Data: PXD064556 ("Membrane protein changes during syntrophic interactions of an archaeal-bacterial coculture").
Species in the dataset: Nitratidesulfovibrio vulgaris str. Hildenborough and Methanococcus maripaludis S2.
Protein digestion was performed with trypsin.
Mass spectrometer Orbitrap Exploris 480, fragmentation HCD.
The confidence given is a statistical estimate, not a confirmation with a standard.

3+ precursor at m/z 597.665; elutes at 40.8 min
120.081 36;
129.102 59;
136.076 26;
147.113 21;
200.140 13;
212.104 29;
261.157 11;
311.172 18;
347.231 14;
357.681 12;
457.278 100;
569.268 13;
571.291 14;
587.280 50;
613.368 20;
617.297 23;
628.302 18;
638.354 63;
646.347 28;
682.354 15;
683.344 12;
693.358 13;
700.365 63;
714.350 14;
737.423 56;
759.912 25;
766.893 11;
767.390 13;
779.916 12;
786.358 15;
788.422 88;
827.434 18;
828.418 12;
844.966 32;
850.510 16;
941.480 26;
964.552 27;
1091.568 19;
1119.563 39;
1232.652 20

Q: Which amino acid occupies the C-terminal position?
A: K, lysine.

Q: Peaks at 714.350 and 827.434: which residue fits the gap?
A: The spacing comes out at 113.084. That corresponds to leucine or isoleucine (L/I), residue mass 113.084.

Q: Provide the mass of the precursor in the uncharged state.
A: That works out to 1789.973 Da: (m/z − 1.00728) × 3.

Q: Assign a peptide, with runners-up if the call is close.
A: IKEMDPLNIVYQLSK
Posterior probability: 0.99

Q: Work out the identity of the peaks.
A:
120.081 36 n/a;
129.102 59 y1-H2O;
136.076 26 Imm-Y;
147.113 21 y1;
200.140 13 n/a;
212.104 29 n/a;
261.157 11 n/a;
311.172 18 n/a;
347.231 14 y3;
357.681 12 b6^2;
457.278 100 y4-H2O;
569.268 13 n/a;
571.291 14 n/a;
587.280 50 n/a;
613.368 20 n/a;
617.297 23 b5;
628.302 18 n/a;
638.354 63 y5;
646.347 28 n/a;
682.354 15 n/a;
683.344 12 n/a;
693.358 13 n/a;
700.365 63 n/a;
714.350 14 b6;
737.423 56 y6;
759.912 25 n/a;
766.893 11 y13-NH3^2;
767.390 13 y13-NH3^2 iso1;
779.916 12 n/a;
786.358 15 n/a;
788.422 88 n/a;
827.434 18 b7;
828.418 12 n/a;
844.966 32 n/a;
850.510 16 y7;
941.480 26 b8;
964.552 27 y8;
1091.568 19 n/a;
1119.563 39 n/a;
1232.652 20 n/a

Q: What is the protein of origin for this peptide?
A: Uncharacterized protein (MMP0883, Q6LYV4, Methanococcus maripaludis), residues 217 to 231.

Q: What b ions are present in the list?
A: b5, b6, b7 and b8.